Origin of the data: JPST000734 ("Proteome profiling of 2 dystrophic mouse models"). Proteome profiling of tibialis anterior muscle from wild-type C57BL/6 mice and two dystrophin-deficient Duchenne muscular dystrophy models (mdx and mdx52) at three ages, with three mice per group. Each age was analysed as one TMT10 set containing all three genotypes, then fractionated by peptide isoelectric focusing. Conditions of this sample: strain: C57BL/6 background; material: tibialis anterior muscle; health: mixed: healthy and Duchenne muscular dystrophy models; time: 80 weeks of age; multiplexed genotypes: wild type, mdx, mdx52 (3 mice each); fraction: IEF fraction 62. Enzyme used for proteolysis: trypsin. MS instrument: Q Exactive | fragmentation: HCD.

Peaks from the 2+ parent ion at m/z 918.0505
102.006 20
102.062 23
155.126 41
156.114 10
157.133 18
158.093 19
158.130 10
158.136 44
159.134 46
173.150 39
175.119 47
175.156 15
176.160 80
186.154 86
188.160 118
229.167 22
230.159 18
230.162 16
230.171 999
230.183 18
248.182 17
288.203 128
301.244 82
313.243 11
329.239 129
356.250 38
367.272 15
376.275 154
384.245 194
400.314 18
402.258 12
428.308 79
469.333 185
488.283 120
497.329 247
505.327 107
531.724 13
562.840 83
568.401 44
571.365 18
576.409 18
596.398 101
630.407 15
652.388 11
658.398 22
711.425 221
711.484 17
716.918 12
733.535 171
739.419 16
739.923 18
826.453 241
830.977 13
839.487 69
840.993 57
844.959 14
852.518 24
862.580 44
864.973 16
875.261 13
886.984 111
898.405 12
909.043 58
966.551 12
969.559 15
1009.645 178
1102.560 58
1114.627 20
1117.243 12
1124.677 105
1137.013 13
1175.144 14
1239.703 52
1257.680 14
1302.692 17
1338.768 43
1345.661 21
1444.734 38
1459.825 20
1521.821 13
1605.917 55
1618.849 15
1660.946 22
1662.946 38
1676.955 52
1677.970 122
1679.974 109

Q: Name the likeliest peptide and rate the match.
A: [+229.1629]-PGLVDDFEK[+229.1629]K[+229.1629] (confident)

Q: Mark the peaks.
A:
230.171,intact tag
497.329,b3+
826.453,b6+
711.425,b5+
384.245,b2+
469.333,a3+
1009.645,y4+
733.535,y2+
376.275,y1+
1124.677,y5+
596.398,b4+
562.840,y5++
909.043,prec-H2O++
1102.560,b8+
1239.703,y6+
862.580,y3+
568.401,a4+
1338.768,y7+
356.250,a2+
1459.825,b9+

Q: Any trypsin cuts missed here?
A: Missed after K9; count 1.